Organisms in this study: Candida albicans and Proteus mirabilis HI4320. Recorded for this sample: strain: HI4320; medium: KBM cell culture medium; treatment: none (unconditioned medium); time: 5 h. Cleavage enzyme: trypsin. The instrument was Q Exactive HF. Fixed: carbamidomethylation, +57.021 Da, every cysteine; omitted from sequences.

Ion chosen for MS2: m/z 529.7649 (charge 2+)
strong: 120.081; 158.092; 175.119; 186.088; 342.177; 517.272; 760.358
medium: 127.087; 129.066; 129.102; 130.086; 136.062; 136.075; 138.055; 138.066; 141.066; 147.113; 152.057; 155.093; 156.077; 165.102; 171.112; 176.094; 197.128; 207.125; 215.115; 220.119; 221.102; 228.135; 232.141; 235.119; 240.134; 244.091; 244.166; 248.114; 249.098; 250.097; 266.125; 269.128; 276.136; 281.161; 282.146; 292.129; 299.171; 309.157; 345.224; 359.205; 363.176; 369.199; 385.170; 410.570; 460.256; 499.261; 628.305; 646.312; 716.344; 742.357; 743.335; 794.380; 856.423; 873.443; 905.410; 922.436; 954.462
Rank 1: NALNEGTPSR
ID confidence: very strong
PTMs: none | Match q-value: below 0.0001 | Species: Proteus mirabilis | Order taken from the database: N1-A2, P8-S9
Peak identities: 158.09: a2, 175.12: y1, 186.09: b2, 228.14: LN internal, 244.09: NE internal, 281.16: b3-H2O, 282.15: b3-NH3, 299.17: b3, 342.18: y3-NH3, 359.21: y3, 385.17: EGTP internal, 460.26: y4, 499.26: y5-H2O, 517.27: y5, 628.31: y6-H2O, 646.31: y6, 743.34: y7-NH3, 760.36: y7, 856.42: y8-NH3, 873.44: y8